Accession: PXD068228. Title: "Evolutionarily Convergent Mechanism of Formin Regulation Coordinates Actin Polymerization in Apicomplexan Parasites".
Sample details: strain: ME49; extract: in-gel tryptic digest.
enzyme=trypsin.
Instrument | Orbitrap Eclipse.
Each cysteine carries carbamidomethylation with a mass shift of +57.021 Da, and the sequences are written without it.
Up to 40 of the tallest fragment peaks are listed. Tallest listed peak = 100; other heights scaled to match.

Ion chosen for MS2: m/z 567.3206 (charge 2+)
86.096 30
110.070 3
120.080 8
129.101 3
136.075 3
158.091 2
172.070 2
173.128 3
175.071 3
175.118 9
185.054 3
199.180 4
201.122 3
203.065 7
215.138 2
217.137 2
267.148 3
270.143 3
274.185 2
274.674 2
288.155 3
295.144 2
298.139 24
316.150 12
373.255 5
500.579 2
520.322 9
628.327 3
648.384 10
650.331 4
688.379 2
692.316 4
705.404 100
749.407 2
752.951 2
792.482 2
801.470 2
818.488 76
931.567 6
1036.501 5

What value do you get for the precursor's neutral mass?
The value is 1132.627 Da, the product of (m/z − 1.00728) and 2.

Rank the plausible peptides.
DSILGQFVVR (high, 99%)

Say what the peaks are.
705.404 y6 | 818.488 y7 | 86.096 immonium L/I | 298.139 b3-H2O | 316.150 b3 | 648.384 y5 | 175.118 y1 | 520.322 y4 | 120.080 immonium F | 203.065 b2 | 931.567 y8 | 373.255 y3 | 201.122 SI internal | 288.155 a3 | 175.071 a2 | 185.054 b2-H2O | 173.128 SI-CO internal | 688.379 y6-NH3 | 274.185 y2 | 801.470 y7-NH3 | 158.091 y1-NH3

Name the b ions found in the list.
b2 and b3.

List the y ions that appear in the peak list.
y1, y2, y3, y4, y5, y6, y7 and y8.

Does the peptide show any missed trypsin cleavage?
The peptide contains none.